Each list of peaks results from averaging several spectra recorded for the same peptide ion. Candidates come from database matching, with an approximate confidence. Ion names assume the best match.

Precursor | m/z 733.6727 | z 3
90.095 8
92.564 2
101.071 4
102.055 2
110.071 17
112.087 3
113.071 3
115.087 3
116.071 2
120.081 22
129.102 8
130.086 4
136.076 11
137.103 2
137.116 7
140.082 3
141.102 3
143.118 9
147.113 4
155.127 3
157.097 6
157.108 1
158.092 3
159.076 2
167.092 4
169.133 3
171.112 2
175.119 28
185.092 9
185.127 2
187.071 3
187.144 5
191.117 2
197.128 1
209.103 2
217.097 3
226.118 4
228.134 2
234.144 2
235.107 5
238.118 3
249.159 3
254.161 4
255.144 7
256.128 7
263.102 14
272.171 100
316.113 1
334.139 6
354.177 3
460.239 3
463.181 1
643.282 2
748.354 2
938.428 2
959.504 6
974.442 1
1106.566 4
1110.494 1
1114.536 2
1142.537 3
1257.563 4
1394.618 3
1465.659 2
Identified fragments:
* 175.119 = y1 +R
* 272.171 = y2 +P
* 263.102 = b2 +FD
* 334.139 = b3 +A
* 463.181 = b4 +E
* 974.442 = b8
* 1142.537 = b10 +PA
* 748.354 = b13++ +PQQ
* 157.108 = y1-H2O
* 158.092 = y1-NH3
* 254.161 = y2-H2O
* 255.144 = y2-NH3
* 1110.494 = y10-H2O
* 235.107 = a2
* 1114.536 = a10
* 159.076 = internal DA-CO
* 187.071 = internal DA
* 209.103 = internal AH
* 226.118 = internal PQ
* 228.134 = internal QV
* 316.113 = internal DAE
* 354.177 = internal PQQ
* 101.071 = imm Q
* 102.055 = imm E
* 110.071 = imm H
* 112.087 = imm R-NH3
* 120.081 = imm F
Proposed sequence: FDAEAHFRPAPQQVCDDPR (0.90)
Formula: C95H139N29O30S
Monoisotopic mass: 2197.9963 Da
Bonds covered: 8 of 18
From protein: Hydrogenase maturation factor HypD (hypD, P24192)
Location: 302-320
Protein's organism: Escherichia coli
Residues whose order the peaks leave open: F1-D2, A5-R8, P9-A10, P11-Q13, V14-D17

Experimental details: Sample: Escherichia coli. For these spectra the fragmentation method was HCD.